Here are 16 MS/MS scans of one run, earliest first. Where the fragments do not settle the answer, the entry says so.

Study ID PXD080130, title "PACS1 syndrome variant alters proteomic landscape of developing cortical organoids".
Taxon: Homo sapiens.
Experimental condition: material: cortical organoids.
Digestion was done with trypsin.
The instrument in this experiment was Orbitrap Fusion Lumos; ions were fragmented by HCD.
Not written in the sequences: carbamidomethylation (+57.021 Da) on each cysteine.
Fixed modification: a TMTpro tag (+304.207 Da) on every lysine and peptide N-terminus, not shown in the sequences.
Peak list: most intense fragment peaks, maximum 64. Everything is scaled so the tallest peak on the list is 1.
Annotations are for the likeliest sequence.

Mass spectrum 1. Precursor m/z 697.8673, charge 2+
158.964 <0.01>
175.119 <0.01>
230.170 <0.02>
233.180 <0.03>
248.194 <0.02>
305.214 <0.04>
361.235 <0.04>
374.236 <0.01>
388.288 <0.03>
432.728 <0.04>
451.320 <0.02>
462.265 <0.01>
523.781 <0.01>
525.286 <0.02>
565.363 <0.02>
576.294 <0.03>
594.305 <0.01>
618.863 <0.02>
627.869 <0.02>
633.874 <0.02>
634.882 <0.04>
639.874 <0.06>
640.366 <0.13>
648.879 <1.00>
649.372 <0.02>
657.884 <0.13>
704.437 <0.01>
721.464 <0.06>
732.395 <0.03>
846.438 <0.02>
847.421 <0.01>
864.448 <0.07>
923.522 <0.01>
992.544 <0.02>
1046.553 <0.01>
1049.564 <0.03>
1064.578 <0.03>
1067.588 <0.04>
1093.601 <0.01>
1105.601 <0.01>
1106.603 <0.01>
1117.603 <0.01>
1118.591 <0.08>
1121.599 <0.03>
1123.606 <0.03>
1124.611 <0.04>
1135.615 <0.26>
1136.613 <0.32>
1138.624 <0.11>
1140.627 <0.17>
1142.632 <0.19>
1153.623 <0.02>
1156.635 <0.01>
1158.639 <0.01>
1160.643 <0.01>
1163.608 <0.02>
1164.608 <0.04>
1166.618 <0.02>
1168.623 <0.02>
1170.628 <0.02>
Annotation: -
Interpretation: no peptide assigned

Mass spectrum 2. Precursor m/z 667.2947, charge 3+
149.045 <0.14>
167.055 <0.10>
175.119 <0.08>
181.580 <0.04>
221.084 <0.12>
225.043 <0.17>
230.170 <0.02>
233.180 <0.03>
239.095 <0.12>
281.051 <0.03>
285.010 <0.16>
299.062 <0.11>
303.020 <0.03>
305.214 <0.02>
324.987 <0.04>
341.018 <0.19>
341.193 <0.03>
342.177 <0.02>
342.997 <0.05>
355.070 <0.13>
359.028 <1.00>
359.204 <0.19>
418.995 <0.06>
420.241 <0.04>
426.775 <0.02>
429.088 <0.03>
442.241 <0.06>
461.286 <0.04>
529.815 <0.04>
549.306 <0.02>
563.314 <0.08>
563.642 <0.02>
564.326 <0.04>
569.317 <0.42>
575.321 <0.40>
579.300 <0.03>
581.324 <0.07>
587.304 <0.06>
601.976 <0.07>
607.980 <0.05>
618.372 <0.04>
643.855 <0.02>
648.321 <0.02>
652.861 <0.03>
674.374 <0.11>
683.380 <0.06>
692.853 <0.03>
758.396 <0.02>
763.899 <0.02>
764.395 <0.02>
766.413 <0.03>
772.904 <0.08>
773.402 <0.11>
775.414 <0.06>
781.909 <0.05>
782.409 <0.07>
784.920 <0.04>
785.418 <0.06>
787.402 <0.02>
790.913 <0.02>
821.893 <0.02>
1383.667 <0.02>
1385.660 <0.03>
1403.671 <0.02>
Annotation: -
Interpretation: not identified

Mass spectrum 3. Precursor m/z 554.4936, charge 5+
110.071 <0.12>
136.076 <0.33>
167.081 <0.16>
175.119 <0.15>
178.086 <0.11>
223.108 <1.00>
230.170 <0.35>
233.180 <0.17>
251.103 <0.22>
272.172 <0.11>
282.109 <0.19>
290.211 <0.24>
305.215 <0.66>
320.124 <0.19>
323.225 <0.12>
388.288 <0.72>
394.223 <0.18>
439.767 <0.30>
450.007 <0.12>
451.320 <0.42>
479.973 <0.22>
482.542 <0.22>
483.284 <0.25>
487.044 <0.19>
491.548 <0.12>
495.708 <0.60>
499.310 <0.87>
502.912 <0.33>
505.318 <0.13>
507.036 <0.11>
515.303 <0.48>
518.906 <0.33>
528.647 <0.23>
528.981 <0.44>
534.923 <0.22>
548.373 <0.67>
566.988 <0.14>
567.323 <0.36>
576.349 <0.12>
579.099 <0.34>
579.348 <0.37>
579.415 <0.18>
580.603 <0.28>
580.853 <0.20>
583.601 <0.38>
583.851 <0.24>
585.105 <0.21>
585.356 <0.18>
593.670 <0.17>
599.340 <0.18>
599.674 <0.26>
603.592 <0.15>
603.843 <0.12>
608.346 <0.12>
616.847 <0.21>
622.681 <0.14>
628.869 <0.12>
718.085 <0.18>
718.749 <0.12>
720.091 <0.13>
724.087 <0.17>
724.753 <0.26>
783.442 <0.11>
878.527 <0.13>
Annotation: -
Interpretation: unidentified

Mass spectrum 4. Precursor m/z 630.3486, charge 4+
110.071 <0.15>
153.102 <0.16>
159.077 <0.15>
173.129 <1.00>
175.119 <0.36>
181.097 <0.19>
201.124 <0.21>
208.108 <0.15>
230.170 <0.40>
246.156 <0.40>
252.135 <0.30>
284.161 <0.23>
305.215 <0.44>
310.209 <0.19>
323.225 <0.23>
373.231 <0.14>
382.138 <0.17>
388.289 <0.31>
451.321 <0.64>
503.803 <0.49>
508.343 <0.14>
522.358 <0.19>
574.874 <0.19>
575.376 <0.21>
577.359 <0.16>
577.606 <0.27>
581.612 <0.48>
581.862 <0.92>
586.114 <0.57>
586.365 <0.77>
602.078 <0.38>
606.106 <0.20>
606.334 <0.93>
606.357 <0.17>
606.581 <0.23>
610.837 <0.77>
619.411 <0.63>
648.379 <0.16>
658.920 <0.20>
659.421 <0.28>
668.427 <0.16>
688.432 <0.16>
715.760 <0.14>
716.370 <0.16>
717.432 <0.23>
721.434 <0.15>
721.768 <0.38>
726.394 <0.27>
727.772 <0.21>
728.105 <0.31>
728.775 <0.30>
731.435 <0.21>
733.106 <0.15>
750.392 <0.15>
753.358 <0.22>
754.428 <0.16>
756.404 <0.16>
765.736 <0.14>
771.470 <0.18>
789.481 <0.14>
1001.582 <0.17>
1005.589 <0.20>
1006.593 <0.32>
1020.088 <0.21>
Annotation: -
Interpretation: no peptide assigned

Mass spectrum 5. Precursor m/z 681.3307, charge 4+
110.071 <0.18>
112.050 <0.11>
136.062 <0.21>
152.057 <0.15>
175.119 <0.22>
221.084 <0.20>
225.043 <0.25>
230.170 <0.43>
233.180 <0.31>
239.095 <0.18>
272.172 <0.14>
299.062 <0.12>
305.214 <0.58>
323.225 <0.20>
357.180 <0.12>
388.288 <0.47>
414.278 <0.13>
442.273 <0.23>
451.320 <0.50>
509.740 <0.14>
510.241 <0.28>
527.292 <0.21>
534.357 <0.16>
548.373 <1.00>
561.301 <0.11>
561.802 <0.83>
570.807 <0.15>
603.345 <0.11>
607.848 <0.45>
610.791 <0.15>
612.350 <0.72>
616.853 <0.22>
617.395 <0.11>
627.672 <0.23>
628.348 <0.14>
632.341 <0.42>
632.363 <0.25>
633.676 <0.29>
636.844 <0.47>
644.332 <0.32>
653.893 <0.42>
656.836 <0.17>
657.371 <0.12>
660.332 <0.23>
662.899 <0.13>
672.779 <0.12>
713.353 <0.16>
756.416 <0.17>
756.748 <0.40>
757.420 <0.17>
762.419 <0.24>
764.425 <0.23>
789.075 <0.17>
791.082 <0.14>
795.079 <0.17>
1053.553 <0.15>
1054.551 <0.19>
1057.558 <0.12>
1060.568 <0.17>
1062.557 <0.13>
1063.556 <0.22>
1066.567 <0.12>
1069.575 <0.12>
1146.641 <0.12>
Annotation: -
Interpretation: unknown

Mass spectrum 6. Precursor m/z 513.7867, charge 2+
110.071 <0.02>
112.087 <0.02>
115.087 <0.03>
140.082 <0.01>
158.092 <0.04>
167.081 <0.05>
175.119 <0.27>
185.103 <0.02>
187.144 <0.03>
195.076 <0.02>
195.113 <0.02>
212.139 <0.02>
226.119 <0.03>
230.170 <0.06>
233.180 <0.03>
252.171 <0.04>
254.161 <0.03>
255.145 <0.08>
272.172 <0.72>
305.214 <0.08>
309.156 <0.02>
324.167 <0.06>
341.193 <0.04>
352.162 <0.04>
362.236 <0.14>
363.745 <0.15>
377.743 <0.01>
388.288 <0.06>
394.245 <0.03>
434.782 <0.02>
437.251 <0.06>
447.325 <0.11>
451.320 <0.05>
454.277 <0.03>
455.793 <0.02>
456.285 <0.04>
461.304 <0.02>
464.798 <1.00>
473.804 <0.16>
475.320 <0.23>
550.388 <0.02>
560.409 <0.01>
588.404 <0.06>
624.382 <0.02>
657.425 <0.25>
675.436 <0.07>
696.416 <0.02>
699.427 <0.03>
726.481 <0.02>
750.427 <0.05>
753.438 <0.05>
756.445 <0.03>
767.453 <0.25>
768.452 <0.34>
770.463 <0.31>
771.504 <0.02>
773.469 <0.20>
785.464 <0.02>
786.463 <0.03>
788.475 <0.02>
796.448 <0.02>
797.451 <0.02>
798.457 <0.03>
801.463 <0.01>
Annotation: -
Interpretation: no reliable match

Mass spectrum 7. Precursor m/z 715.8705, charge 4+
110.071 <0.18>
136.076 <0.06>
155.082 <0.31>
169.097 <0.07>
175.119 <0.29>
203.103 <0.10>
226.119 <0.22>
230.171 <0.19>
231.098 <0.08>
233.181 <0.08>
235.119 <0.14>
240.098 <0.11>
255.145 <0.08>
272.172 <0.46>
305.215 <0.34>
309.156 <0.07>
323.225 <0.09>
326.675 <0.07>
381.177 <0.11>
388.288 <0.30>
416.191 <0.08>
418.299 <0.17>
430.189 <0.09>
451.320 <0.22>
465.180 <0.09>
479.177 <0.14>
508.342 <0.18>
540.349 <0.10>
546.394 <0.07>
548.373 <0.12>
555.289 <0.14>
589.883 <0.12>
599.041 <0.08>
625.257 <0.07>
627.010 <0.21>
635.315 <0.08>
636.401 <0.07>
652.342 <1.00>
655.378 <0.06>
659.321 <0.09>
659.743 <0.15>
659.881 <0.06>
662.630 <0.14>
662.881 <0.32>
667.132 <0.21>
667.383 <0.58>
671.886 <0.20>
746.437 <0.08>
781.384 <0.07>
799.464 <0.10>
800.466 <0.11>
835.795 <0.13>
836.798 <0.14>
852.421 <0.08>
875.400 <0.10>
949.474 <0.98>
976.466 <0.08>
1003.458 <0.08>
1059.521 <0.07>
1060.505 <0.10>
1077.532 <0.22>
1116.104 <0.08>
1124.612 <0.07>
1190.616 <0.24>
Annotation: -
Interpretation: unidentified

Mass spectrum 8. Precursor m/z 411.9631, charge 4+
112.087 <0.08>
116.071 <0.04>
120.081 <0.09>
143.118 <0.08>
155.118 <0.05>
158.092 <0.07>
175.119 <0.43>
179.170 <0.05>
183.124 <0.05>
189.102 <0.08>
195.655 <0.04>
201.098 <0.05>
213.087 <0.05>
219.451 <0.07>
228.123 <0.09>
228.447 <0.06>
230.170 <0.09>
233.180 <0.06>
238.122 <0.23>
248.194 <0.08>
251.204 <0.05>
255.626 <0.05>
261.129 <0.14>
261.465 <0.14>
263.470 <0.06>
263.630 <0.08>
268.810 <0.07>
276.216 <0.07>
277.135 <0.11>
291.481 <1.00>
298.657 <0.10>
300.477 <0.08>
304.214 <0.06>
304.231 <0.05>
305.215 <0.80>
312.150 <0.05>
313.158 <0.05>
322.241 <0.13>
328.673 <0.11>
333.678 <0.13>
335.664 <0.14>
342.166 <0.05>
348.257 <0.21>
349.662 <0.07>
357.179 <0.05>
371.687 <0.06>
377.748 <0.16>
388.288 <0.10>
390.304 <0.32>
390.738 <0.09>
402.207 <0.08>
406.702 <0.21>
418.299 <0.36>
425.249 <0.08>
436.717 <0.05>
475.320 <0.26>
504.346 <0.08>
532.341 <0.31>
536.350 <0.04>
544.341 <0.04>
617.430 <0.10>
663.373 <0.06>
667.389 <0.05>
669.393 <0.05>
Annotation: -
Interpretation: unknown

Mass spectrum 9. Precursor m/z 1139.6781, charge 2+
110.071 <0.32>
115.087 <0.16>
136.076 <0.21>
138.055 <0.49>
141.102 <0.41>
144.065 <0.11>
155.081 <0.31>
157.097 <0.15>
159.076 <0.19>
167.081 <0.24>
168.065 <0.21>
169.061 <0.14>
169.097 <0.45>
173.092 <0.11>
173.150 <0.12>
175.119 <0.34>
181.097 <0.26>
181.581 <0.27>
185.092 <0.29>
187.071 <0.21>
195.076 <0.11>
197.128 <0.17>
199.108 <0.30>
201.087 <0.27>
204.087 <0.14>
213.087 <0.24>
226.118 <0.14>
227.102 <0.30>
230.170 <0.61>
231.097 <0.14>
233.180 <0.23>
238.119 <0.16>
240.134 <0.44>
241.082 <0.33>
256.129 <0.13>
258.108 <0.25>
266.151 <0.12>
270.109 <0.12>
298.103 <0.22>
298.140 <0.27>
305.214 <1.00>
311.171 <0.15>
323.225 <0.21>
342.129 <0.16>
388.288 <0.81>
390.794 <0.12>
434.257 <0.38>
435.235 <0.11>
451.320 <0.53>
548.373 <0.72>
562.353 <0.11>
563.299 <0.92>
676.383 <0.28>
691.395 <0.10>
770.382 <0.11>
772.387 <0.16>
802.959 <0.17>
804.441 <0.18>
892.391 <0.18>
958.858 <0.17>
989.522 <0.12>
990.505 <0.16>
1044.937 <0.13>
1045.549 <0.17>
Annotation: 305.214 cleaved tag, 434.257 b1, 451.320 y1, 548.373 y2, 563.299 b2, 676.383 b3
Interpretation: EELPPKEEVAPK
Chance of being right: 60%
Alternative assignments: other (40%)

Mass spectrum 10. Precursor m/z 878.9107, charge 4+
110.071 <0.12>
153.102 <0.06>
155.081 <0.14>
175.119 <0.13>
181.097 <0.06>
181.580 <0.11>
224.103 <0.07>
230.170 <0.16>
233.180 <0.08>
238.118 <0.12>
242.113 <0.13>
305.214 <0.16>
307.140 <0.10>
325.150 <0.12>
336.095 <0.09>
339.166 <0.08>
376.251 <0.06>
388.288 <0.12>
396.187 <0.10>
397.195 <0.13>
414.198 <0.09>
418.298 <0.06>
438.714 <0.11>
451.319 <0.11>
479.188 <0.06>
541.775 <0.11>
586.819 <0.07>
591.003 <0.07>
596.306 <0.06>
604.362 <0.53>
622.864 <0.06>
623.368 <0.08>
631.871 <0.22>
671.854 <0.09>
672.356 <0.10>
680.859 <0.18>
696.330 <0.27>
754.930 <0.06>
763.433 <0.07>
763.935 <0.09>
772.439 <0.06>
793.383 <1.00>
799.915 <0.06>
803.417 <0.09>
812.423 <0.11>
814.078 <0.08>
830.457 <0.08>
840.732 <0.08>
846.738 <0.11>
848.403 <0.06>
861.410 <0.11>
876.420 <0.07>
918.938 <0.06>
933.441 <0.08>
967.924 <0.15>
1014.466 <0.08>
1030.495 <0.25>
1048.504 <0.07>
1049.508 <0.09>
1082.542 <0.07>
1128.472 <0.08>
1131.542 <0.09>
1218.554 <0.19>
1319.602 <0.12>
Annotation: -
Interpretation: no peptide assigned

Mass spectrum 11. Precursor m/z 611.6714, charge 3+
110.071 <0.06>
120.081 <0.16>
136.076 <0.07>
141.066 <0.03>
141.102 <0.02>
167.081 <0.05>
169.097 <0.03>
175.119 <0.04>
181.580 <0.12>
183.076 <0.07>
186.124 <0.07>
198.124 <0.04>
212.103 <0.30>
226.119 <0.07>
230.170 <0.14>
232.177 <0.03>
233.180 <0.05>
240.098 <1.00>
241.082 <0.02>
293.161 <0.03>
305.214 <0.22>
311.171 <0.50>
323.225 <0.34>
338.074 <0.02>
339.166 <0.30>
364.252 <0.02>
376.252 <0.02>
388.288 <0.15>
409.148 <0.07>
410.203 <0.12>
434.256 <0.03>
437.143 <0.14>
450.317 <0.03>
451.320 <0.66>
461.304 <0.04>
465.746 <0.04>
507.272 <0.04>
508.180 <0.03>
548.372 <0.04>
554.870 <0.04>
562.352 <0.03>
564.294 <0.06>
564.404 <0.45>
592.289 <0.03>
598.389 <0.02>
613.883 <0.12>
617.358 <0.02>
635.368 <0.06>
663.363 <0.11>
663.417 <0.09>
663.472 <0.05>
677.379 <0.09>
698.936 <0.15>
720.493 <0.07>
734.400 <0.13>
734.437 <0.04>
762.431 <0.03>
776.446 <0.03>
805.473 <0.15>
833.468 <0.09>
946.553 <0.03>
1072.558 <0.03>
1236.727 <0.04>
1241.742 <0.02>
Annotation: -
Interpretation: not identified

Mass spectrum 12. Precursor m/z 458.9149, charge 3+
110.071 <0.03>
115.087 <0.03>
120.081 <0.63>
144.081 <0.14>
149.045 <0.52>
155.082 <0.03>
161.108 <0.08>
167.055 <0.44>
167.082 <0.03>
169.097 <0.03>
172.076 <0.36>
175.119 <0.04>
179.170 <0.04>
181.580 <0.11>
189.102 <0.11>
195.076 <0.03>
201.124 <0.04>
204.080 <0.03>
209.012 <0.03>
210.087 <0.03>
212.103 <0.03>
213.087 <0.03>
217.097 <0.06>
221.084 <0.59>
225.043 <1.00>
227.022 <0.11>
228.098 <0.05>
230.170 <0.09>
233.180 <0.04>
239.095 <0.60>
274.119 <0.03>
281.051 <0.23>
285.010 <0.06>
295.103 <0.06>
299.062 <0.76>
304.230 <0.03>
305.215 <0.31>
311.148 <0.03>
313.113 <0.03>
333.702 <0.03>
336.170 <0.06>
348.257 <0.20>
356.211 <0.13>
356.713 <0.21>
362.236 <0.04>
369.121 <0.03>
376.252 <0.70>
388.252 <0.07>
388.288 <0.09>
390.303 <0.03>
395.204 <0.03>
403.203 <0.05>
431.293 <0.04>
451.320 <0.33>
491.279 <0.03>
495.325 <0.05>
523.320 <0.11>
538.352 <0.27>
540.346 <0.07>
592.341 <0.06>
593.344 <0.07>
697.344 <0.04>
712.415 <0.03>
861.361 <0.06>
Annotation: -
Interpretation: not identified

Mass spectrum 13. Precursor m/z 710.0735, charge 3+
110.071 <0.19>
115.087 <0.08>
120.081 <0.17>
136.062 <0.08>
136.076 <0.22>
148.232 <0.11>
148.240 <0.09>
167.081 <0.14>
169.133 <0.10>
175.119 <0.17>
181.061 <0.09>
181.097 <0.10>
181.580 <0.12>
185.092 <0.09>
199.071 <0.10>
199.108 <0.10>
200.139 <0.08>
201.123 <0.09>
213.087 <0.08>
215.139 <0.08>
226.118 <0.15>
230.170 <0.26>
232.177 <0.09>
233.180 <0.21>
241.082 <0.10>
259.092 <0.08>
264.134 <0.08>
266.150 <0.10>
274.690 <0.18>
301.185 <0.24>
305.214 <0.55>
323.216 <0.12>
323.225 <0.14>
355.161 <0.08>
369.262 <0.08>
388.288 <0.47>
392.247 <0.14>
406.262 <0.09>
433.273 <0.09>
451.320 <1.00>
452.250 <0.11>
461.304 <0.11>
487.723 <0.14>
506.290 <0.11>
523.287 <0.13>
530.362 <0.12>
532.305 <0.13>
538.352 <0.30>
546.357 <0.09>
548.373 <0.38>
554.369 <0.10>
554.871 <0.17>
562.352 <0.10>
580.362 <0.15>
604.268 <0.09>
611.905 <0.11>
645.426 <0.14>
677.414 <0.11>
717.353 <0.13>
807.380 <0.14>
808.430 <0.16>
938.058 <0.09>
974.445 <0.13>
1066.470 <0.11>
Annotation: -
Interpretation: none found

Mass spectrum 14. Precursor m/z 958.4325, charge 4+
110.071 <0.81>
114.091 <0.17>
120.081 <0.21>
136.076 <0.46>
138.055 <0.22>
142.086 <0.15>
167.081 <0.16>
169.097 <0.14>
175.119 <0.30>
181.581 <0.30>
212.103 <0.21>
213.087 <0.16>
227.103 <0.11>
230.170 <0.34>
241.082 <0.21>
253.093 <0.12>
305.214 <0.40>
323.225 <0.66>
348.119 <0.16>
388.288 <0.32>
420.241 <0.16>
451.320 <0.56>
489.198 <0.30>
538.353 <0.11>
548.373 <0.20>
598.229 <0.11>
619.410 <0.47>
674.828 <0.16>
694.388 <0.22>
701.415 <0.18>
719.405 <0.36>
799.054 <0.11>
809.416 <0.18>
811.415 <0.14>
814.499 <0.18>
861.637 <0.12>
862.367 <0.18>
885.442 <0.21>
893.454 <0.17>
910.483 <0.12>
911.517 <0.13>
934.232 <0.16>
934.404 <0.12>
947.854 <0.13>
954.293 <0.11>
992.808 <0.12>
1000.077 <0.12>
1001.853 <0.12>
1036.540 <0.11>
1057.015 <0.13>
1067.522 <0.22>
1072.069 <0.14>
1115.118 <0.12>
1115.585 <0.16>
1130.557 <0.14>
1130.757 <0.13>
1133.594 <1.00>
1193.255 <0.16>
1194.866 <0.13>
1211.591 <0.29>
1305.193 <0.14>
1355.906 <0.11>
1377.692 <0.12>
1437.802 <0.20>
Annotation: -
Interpretation: unidentified

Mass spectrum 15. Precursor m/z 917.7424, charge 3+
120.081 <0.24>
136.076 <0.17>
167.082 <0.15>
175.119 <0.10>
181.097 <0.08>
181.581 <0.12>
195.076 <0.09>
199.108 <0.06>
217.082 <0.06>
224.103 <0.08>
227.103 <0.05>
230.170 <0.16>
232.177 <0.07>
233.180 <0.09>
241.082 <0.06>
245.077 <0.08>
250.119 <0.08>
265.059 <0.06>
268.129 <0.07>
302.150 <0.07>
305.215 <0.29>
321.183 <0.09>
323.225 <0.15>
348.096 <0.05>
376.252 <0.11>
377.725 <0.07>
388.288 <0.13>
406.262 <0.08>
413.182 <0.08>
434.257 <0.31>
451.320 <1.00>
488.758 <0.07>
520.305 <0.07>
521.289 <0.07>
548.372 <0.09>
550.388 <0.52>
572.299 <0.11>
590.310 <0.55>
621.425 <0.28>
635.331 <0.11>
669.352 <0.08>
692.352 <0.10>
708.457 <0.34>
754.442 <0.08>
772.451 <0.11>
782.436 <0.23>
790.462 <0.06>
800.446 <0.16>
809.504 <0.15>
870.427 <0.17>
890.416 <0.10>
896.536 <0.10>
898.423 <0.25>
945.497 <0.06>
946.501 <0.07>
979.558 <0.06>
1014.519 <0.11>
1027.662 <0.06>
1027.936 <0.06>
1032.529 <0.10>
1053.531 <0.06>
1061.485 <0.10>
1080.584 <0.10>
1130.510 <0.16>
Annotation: -
Interpretation: unassigned

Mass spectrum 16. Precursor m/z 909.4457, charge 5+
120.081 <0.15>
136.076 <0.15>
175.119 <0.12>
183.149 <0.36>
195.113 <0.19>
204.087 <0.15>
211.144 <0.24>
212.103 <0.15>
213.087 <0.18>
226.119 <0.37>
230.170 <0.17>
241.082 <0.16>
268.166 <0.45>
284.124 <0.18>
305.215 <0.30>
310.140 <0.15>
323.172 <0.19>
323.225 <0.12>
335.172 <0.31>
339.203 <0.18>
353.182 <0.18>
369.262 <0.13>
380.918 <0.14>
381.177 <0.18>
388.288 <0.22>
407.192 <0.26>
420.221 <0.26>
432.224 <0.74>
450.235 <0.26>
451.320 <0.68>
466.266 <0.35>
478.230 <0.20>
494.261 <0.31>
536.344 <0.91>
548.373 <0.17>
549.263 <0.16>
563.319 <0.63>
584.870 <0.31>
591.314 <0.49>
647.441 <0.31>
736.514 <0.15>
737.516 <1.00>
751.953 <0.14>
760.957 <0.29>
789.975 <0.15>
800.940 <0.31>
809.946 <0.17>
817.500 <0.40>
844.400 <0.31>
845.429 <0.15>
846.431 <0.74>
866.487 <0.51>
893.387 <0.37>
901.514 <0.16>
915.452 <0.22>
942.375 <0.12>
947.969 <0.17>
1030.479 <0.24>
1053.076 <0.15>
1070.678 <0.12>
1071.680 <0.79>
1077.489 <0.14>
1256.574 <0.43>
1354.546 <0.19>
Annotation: 120.081 immonium F, 136.076 immonium Y, 305.215 cleaved tag, 451.320 y1, 647.441 y3
Interpretation: HSAQGDRLPPLSGPFDNNNQIAYVDQSDSVDSS[+79.9663]PVK
Chance of being right: 20%
Alternative assignments: HSAQGDRLPPLSGPFDNNNQIAYVDQS[+79.9663]DSVDSSPVK (10%); HSAQGDRLPPLSGPFDNNNQIAYVDQSDSVDS[+79.9663]SPVK (10%); HSAQGDRLPPLSGPFDNNNQIAYVDQSDS[+79.9663]VDSSPVK (5%); other (55%)
These differ only in where the modification sits.